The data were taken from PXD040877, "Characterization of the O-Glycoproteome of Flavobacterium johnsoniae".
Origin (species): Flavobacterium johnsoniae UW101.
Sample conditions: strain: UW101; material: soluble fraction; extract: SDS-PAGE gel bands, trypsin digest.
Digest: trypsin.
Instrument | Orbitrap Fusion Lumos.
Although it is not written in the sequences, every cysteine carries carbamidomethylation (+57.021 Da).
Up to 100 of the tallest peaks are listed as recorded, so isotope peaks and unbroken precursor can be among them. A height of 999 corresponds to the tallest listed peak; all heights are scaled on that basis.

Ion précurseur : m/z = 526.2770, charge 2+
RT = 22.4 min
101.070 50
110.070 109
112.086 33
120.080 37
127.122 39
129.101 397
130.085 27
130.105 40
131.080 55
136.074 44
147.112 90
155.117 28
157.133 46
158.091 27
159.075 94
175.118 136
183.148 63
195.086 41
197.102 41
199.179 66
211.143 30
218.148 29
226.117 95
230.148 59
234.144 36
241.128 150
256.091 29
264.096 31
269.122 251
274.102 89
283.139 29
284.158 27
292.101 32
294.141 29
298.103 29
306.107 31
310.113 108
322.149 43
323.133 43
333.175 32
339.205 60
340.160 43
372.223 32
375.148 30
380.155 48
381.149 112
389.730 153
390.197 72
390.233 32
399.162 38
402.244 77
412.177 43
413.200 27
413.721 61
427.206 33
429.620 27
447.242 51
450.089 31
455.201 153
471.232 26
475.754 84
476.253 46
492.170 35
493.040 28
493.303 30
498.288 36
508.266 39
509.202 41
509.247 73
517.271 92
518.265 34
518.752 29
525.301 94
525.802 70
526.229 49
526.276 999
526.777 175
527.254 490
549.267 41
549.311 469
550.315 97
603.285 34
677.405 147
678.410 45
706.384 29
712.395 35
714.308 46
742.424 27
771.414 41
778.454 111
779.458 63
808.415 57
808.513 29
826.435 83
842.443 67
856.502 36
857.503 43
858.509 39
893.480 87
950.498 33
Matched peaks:
immonium R-NH3: 112.086
immonium F: 120.080
a2: 131.080
y1-NH3: 158.091
b2: 159.075
y1: 175.118
b3-H2O: 256.091
b3: 274.102
y5++: 339.205
b4: 375.148
y6++: 389.730
y6++ 13C: 390.233
y3: 402.244
y7++: 447.242
y8++: 475.754
y8++ 13C: 476.253
prec-H2O++: 517.271
prec++: 526.276
prec++ 13C: 526.777
y4: 549.311
y4 13C: 550.315
y5: 677.405
y5 13C: 678.410
y6: 778.454
y6 13C: 779.458
y7: 893.480
y8: 950.498
Candidates:
- TGDTKFNIR	99%
Elemental formula: C45H74N14O15
Theoretical neutral mass: 1050.5458 Da
Error: -6.0 ppm
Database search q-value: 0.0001
Protein: Beta-hydroxyacyl-(Acyl-carrier-protein) dehydratase, FabA/FabZ (Fjoh_1081, A5FL05)
Residues: 15-23
Organism: Flavobacterium johnsoniae
Measured neutral mass: 1050.539 Da